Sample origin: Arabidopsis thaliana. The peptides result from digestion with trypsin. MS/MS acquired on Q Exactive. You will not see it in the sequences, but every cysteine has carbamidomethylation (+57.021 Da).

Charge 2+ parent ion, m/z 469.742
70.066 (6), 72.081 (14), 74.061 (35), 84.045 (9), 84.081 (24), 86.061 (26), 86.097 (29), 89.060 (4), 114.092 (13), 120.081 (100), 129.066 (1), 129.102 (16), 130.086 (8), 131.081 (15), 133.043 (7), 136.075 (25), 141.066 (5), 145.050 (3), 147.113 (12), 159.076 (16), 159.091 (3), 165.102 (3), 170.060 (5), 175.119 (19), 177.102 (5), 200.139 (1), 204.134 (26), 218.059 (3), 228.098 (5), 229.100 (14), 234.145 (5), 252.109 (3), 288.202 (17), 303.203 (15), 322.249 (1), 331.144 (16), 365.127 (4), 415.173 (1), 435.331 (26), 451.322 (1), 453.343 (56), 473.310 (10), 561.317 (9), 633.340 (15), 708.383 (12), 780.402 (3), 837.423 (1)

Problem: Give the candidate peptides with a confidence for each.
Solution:
  TGFCGLVGK: 99%

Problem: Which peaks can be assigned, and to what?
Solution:
120.081 imm(F)
74.061 a1
86.097 imm(L/I)
204.134 y2
84.081 imm(K-NH3)
159.076 b2
331.144 internal CGL
129.102 y1-H2O
131.081 a2
633.340 y6
303.203 y3
72.081 imm(V)
147.113 y1
473.310 y5
130.086 y1-NH3
133.043 imm(C(cam))
141.066 b2-H2O
365.127 internal GFC
780.402 y7
218.059 internal CG
837.423 y8